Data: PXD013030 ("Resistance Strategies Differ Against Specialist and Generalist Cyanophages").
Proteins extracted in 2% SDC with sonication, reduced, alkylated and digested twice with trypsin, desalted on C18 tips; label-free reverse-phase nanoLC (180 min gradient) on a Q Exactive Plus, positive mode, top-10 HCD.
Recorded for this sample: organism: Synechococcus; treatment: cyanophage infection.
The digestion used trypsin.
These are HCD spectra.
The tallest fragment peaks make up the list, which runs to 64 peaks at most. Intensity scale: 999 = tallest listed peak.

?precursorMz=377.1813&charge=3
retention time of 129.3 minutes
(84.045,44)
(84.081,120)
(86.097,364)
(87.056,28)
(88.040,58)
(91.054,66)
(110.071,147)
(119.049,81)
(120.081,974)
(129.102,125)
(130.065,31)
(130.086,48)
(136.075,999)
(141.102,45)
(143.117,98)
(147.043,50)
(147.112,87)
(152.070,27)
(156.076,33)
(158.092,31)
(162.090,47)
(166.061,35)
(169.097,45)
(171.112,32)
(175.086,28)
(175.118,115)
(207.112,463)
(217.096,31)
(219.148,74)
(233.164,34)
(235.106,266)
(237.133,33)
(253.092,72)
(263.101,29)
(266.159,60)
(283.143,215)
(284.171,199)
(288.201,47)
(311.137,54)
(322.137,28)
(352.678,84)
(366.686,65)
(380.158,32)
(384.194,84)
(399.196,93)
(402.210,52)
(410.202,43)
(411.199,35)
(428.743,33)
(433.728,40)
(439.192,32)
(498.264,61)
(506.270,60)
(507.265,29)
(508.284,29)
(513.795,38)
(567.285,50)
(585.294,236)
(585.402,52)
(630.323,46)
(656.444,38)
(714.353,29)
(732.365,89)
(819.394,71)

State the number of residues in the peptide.
Its length is 9 residues.

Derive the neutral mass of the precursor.
Taking the proton mass 1.00728 off the m/z and then multiplying by 3 gives 1128.522 Da.

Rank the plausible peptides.
YFSFSVDHK
Match confidence: very strong

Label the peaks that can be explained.
K-NH3 immonium	84.081
D immonium	88.040
H immonium	110.071
F immonium	120.081
y(1)-H2O+	129.102
y(1)-NH3+	130.086
Y immonium	136.075
y(1)+	147.112
FS-CO internal	207.112
FS-H2O internal	217.096
FS internal	235.106
DH internal	253.092
y(2)-H2O+	266.159
a(2)+	283.143
y(2)+	284.171
b(2)+	311.137
SFS internal	322.137
y(6)++	366.686
b(3)-H2O+	380.158
y(3)+	399.196
y(7)++	410.202
SVDH internal	439.192
y(4)+	498.264
y(5)-H2O+	567.285
y(5)+	585.294
y(6)-H2O+	714.353
y(6)+	732.365
y(7)+	819.394

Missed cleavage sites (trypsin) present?
None were missed.